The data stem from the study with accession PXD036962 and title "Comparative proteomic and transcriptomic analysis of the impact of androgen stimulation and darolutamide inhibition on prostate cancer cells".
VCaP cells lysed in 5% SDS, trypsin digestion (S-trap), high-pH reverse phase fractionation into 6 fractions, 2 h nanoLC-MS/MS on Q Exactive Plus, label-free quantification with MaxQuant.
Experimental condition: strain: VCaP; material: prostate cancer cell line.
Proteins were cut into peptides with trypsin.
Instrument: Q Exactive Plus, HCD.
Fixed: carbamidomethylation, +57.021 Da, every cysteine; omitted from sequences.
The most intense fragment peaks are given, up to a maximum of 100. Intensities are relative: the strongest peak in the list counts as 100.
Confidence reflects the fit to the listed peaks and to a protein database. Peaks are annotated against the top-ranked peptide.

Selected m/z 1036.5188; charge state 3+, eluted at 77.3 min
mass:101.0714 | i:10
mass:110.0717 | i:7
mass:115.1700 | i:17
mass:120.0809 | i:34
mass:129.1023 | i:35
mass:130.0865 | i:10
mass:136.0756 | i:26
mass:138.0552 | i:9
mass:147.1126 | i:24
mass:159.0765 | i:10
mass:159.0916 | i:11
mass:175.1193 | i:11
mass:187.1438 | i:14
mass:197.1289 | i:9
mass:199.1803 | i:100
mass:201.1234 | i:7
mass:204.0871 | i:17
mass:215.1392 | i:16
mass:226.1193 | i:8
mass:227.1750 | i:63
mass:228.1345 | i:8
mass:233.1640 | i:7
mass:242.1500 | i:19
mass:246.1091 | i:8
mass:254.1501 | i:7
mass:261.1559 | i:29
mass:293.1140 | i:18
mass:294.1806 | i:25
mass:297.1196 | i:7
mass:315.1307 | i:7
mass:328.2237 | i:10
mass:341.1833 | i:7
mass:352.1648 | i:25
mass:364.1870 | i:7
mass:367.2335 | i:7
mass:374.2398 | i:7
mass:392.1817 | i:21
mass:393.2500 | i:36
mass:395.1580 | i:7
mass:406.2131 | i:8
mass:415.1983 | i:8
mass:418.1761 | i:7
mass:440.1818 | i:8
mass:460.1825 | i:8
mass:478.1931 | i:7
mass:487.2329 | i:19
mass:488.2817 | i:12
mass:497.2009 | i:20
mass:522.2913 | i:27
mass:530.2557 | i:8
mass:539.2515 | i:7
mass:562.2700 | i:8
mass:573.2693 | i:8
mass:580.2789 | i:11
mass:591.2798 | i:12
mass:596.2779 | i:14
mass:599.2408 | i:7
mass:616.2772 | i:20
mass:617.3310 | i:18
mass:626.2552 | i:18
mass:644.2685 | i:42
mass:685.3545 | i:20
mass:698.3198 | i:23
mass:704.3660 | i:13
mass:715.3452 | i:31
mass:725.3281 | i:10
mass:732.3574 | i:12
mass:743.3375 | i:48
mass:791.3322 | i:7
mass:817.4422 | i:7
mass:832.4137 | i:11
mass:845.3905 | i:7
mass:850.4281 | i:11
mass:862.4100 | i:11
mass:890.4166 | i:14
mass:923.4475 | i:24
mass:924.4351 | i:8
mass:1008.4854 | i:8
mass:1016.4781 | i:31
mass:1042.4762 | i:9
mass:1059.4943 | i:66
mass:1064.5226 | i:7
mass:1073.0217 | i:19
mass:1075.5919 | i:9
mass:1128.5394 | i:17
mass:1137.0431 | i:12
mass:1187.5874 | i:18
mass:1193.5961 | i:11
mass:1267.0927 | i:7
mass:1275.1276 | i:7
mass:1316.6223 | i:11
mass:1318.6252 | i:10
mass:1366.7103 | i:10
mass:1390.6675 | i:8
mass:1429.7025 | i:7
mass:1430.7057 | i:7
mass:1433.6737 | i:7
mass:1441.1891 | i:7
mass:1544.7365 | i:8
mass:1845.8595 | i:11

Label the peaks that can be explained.
| m/z | ion |
|---|---|
| 147.1126 | y1 |
| 261.1559 | y2 |
| 374.2398 | y3 |
| 488.2817 | y4 |
| 617.3310 | y5 |
| 732.3574 | y6 |
| 1059.4943 | y9 |
| 530.2557 | y9^2 |
| 1187.5874 | y10 |
| 1316.6223 | y11 |
| 1429.7025 | y12 |
| 1845.8595 | y16 |
| 923.4475 | y16^2 |
| 1016.4781 | y17^2 |
| 1073.0217 | y18^2 |
| 1137.0431 | y19^2 |
| 1193.5961 | y20^2 |
| 1275.1276 | y21^2 |
| 1318.6252 | y22^2 |
| 1390.6675 | y24^2 |
| 1441.1891 | y25^2 |
| 227.1750 | b2 |
| 328.2237 | b3 |
| 129.1023 | y1-H2O |
| 130.0865 | y1-NH3 |
| 1042.4762 | y9-NH3 |
| 1064.5226 | y18-NH3^2 |
| 1128.5394 | y19-NH3^2 |
| 367.2335 | b4-H2O |
| 704.3660 | b7-H2O |
| 817.4422 | b8-H2O |
| 199.1803 | a2 |
| 159.0765 | internal TG |
| 187.1438 | internal LT-CO |
| 197.1289 | internal LT-H2O |
| 215.1392 | internal LT |
| 228.1345 | internal NL |
| 242.1500 | internal LQ |
| 246.1091 | internal TGS |
| 364.1870 | internal SYL |
| 395.1580 | internal GSSY |
| 101.0714 | imm(Q) |
| 136.0756 | imm(Y) |
| 159.0916 | imm(W) |
| 1430.7057 | y12 isotope |

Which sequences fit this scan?
LLTGSSYLQLWSNTNLEKPTEDENLNK
Confidence in the match: 99%